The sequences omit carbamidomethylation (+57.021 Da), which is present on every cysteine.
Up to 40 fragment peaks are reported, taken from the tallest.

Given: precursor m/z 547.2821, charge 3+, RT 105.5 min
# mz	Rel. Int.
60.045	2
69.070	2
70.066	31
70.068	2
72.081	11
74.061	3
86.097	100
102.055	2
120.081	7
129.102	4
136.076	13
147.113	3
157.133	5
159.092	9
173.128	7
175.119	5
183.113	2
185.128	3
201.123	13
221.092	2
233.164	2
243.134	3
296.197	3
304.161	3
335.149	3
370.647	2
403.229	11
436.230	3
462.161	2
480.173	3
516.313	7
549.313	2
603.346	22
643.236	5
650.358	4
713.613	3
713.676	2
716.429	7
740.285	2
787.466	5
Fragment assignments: y1 +R = 175.12, y2 +E = 304.16, y3 +V = 403.23, y4 +L = 516.31, y5 +S = 603.35, y6 +I = 716.43, y7 +A = 787.47, b2 +YG = 221.09, b5 +SGD = 480.17, b6 +Y = 643.24, b7 +P = 740.29, b5-H2O = 462.16, int(LA-CO) = 157.13, int(IS-CO) = 173.13, int(IS-H2O) = 183.11, int(LA) = 185.13, int(IS) = 201.12, imm S = 60.05, imm P = 70.07, imm V = 72.08, imm L/I = 86.10, imm E = 102.06, imm Y = 136.08
Possible peptides: {"YGSGDYPLAISLVER": "confident"}
Mods: none; Molecular formula: C74H114N18O24; Precursor error: -0.5 ppm; Bonds covered: 11 of 14; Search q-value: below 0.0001; Precursor neutral mass: 1638.824 Da

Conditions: Taxon: Cryptococcus neoformans VNI. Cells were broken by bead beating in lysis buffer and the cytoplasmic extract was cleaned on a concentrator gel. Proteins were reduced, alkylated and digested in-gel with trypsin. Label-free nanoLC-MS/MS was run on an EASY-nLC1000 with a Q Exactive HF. Sample details: strain: clinical isolate 2807 (VNI); material: cytoplasmic protein extract of yeast cells; medium: minimal medium. Enzyme used for proteolysis: trypsin. Spectra were acquired on Q Exactive HF.